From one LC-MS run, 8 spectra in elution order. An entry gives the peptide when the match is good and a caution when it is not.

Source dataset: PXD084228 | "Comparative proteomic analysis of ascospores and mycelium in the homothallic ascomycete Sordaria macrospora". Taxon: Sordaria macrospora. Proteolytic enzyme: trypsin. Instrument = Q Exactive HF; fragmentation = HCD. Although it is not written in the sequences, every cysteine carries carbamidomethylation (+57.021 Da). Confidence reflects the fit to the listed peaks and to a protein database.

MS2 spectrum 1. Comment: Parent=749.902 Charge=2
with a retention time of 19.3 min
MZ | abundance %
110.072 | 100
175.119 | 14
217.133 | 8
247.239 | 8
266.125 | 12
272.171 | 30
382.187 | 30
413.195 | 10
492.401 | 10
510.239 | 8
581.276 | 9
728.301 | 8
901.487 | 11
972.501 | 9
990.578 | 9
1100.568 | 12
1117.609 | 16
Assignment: PFHQAVEYVRPR (high)
Peak labels: 110.072 -> imm. H, 382.187 -> b3, 272.171 -> y2, 1117.609 -> y9, 175.119 -> y1, 266.125 -> HQ internal, 901.487 -> y7-NH3, 413.195 -> FHQ internal, 581.276 -> b5, 217.133 -> a2

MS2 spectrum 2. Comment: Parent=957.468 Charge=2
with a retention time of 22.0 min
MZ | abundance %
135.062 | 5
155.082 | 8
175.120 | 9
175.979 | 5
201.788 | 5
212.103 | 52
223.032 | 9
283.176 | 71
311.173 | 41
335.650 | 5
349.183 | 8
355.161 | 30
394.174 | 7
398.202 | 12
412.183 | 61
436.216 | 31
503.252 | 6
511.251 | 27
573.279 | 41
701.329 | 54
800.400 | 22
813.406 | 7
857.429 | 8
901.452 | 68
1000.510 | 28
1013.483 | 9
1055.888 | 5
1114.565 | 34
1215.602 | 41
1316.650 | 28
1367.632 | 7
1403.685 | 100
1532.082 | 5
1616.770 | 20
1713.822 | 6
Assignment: (+27.99)-TAPGGVSTTNVTVQHSSSR (high)
Peak labels: 1403.685 -> y13, 901.452 -> y8, 412.183 -> b5, 701.329 -> y6, 212.103 -> PGG internal, 1215.602 -> y11, 311.173 -> PGGV internal, 573.279 -> y5, 1114.565 -> y10, 436.216 -> y4, 355.161 -> b4, 1316.650 -> y12, 1000.510 -> y9, 511.251 -> b6, 800.400 -> y7, 1616.770 -> y16, 398.202 -> PGGVS internal, 175.120 -> y1, 1013.483 -> b11, 155.082 -> PG internal, 857.429 -> y17(2+), 349.183 -> y3, 394.174 -> b5-H2O, 1713.822 -> y17

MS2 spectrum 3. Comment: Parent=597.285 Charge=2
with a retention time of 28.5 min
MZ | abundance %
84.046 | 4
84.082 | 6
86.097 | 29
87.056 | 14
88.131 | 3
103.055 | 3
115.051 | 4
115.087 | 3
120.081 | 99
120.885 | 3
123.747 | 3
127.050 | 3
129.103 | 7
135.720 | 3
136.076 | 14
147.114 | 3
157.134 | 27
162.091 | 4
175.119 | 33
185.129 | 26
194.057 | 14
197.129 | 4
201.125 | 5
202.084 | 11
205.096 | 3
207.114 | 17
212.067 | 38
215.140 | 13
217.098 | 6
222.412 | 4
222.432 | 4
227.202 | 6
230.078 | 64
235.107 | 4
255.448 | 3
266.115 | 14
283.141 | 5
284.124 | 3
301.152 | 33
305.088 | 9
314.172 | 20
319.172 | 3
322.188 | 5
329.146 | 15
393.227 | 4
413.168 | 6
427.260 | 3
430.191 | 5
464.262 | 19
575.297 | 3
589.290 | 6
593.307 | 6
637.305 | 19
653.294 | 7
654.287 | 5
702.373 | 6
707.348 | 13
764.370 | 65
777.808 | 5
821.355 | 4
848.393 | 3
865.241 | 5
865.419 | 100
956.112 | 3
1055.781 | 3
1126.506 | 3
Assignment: (+27.99)-SNVTGNEAAFR (high)
Peak labels: 865.419 -> y8, 120.081 -> imm. F, 764.370 -> y7, 230.078 -> b2, 212.067 -> b2-H2O, 175.119 -> y1, 301.152 -> a3, 464.262 -> y4, 329.146 -> b3, 87.056 -> imm. N, 707.348 -> y6, 202.084 -> a2, 413.168 -> b4-NH3, 593.307 -> y5, 430.191 -> b4, 322.188 -> y2, 201.125 -> VT internal, 393.227 -> y3, 84.046 -> imm. E-H2O, 848.393 -> y8-NH3, 575.297 -> y5-H2O

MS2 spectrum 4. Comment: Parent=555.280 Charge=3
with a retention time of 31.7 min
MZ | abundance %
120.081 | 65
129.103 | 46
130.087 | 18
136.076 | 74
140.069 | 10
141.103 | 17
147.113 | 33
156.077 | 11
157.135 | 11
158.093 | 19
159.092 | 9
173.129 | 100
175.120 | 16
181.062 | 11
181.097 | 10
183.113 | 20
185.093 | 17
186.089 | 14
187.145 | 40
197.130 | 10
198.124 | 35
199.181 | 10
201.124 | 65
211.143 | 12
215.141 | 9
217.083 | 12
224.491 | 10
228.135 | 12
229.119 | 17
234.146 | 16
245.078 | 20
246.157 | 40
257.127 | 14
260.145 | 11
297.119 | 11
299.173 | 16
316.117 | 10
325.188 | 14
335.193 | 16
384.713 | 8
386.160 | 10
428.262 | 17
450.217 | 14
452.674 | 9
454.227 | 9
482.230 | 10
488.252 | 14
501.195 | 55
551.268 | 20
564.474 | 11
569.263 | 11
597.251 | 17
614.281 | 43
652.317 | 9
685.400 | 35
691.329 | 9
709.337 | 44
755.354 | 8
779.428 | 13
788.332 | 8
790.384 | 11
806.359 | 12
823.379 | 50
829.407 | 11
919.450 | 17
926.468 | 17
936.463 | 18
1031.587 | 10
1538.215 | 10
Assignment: IDEANAIINGTTDTSK with an M+1 precursor (very high)
Peak labels: 201.124 -> a2, 823.379 -> y8, 129.103 -> y1-H2O, 709.337 -> y7, 614.281 -> b6, 147.113 -> y1, 551.268 -> y5, 936.463 -> y9, 130.087 -> y1-NH3, 597.251 -> b6-NH3, 229.119 -> b2, 234.146 -> y2, 299.173 -> NAI internal, 335.193 -> y3, 257.127 -> ANA internal, 450.217 -> y4, 806.359 -> y8-NH3, 316.117 -> DEA internal, 652.317 -> y6, 159.092 -> y3-H2O(2+), 691.329 -> y7-H2O

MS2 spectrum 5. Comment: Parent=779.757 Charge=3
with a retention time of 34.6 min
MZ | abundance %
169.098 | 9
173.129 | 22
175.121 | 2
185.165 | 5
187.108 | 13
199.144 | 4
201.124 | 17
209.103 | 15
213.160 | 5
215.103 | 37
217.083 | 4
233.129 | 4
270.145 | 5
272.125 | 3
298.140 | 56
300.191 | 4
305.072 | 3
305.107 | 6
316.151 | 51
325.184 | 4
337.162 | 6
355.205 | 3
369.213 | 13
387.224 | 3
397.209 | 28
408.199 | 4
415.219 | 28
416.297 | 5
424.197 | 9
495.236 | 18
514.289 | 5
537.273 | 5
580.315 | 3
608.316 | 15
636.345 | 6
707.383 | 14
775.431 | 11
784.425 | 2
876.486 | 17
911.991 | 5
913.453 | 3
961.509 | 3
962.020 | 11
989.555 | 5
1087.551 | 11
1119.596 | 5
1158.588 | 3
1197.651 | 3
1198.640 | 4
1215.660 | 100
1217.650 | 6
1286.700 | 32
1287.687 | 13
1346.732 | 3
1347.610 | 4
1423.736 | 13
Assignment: VDTVVISAQHAPEITTEELRK with an M+1 precursor (very high)
Peak labels: 1215.660 -> y10, 298.140 -> b3-H2O, 316.151 -> b3, 215.103 -> b2, 1286.700 -> y11, 415.219 -> b4, 397.209 -> b4-H2O, 173.129 -> TV-CO internal, 876.486 -> y7, 201.124 -> TV internal, 209.103 -> HA internal, 1423.736 -> y12, 187.108 -> a2, 775.431 -> y6, 169.098 -> AP internal, 424.197 -> SAQH internal, 337.162 -> AQH internal, 213.160 -> VI internal, 911.991 -> y16(2+), 185.165 -> VI-CO internal, 416.297 -> y3, 989.555 -> y8, 514.289 -> b5, 300.191 -> TVV internal, 217.083 -> DT internal, 408.199 -> AQHA internal, 1198.640 -> y10-NH3, 199.144 -> VV internal, 387.224 -> a4, 1197.651 -> y10-H2O, 961.509 -> y17(2+)

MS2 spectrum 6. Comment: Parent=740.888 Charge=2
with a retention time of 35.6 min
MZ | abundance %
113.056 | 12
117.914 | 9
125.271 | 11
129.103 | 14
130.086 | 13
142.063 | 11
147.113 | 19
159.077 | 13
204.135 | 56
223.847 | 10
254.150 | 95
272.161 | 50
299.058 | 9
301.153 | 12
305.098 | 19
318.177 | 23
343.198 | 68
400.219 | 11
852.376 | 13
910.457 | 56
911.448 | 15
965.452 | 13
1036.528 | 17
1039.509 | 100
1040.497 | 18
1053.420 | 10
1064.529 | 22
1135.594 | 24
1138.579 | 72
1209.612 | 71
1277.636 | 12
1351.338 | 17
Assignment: GTIAVEGSDLVVNGK plus a sodium ion in place of a proton (+21.982 Da), site not determined (high)
Peak labels: 1039.509 -> y10, 254.150 -> b3-H2O, 1138.579 -> y11, 1209.612 -> y12, 343.198 -> b4, 910.457 -> y9, 204.135 -> y2, 272.161 -> b3, 318.177 -> y3, 1064.529 -> b11, 147.113 -> y1, 1036.528 -> a11, 129.103 -> y1-H2O, 159.077 -> b2, 852.376 -> b9, 965.452 -> b10, 130.086 -> y1-NH3, 301.153 -> y3-NH3, 1277.636 -> b13, 400.219 -> y4-NH3

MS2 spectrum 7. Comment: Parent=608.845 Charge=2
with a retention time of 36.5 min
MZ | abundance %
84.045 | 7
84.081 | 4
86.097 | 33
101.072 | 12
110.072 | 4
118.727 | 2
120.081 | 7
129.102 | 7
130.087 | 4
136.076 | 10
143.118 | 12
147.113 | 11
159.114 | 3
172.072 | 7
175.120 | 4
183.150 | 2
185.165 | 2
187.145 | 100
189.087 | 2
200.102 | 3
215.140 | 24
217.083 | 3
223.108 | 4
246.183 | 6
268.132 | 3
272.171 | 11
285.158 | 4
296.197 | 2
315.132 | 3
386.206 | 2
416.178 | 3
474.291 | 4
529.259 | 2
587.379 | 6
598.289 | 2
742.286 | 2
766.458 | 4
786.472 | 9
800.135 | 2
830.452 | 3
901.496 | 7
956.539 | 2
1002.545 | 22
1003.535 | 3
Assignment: TLTDAQIS(+27.99)IVK (high)
Peak labels: 187.145 -> a2, 86.097 -> imm. L/I, 215.140 -> b2, 1002.545 -> y9, 101.072 -> imm. Q, 147.113 -> y1, 786.472 -> y7, 129.102 -> y1-H2O, 84.045 -> imm. Q-NH3, 901.496 -> y8, 246.183 -> y2, 587.379 -> y5, 84.081 -> imm. K-NH3, 474.291 -> y4, 130.087 -> y1-NH3, 217.083 -> TD internal, 200.102 -> AQ internal, 416.178 -> TDAQ internal, 315.132 -> DAQ internal, 189.087 -> TD-CO internal

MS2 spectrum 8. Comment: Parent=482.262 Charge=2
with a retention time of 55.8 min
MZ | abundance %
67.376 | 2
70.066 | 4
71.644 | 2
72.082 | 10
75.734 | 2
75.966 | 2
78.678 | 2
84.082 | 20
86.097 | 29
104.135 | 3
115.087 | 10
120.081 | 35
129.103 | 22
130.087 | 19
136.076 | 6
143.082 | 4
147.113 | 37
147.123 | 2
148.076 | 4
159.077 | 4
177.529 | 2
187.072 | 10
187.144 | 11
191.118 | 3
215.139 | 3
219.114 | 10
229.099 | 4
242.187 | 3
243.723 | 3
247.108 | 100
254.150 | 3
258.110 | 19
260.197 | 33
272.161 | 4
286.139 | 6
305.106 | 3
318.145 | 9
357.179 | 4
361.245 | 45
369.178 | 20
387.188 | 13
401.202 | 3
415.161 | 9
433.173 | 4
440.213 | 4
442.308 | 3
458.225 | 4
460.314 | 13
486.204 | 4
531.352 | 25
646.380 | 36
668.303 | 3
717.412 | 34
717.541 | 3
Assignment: (+27.99)-FAADAVTLK (moderate)
Peak labels: 247.108 -> b2, 361.245 -> y3, 147.113 -> y1, 646.380 -> y6, 120.081 -> imm. F, 717.412 -> y7, 260.197 -> y2, 86.097 -> imm. L/I, 531.352 -> y5, 129.103 -> y1-H2O, 84.082 -> imm. K-NH3, 130.087 -> y1-NH3, 258.110 -> AAD internal, 387.188 -> DAVT internal, 460.314 -> y4, 187.144 -> TL-CO internal, 187.072 -> AD internal, 115.087 -> AA-CO internal, 72.082 -> imm. V, 219.114 -> a2, 318.145 -> b3, 415.161 -> b4-H2O, 286.139 -> DAV internal, 229.099 -> b2-H2O, 433.173 -> b4, 148.076 -> a1, 486.204 -> b5-H2O, 357.179 -> ADAV internal, 159.077 -> AD-CO internal, 143.082 -> AA internal, 272.161 -> AVT internal, 215.139 -> TL internal, 254.150 -> AVT-H2O internal, 242.187 -> y2-H2O, 442.308 -> y4-H2O